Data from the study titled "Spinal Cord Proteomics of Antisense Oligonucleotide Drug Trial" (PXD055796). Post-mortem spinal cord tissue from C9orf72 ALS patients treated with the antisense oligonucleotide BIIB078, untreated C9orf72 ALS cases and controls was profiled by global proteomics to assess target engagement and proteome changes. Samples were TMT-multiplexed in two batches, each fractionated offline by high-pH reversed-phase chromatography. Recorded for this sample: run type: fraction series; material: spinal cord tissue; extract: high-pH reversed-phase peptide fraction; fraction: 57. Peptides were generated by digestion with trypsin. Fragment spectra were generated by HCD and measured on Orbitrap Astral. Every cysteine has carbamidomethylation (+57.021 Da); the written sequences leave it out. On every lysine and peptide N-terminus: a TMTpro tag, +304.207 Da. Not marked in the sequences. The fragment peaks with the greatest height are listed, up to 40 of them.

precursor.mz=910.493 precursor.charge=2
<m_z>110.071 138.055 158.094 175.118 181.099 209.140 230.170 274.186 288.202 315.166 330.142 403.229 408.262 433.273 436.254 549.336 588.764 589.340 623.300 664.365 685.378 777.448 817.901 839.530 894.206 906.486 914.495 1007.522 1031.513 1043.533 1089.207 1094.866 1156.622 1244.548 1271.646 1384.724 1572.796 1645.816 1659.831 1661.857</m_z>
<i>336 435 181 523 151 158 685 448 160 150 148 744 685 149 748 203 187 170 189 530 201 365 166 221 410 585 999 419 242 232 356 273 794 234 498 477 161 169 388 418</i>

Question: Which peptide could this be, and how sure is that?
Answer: MIDLEPTVVDEVR - firm, 99%

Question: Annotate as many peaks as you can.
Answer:
158.094: y1-NH3
175.118: y1
274.186: y2
403.229: y3
408.262: a1
436.254: b1
549.336: b2
664.365: b3
777.448: b4
906.486: b5
914.495: y8
1043.533: y9
1156.622: y10
1271.646: y11
1384.724: y12

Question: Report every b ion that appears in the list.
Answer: b1, b2, b3, b4 and b5.